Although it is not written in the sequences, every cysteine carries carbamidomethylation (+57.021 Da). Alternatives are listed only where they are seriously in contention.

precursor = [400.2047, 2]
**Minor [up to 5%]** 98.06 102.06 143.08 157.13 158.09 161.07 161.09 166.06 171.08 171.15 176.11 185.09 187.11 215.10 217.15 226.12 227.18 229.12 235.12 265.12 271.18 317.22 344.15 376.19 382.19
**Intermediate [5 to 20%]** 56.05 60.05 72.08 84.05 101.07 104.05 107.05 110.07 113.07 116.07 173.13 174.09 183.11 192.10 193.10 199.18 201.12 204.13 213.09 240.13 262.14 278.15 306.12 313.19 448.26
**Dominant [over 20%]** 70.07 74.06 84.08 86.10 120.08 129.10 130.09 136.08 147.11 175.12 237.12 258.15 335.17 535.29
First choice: TYSLGMK
Confidence: 99%
PTMs: none
Precursor error: +0.3 ppm
Explained intensity: 61%
Backbone bonds with an ion: 5 of 6
Fragment assignments:
147.11: y1 +K
278.15: y2 +M
335.17: y3 +G
448.26: y4 +L
535.29: y5 +S
265.12: b2 +TY
129.10: y1-18
130.09: y1-17
74.06: a1
237.12: a2
173.13: internal-SL-28
183.11: internal-SL-18
201.12: internal-SL
240.13: internal-SLG-18
258.15: internal-SLG
60.05: imm S
84.08: imm K-17
86.10: imm L/I
104.05: imm M
136.08: imm Y

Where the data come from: The specimen is from Staphylococcus aureus. Experimental condition: strain: SA191REV (sequence type 239); material: cells; medium: LB. Proteolytic enzyme: trypsin. Spectra from Q Exactive HF.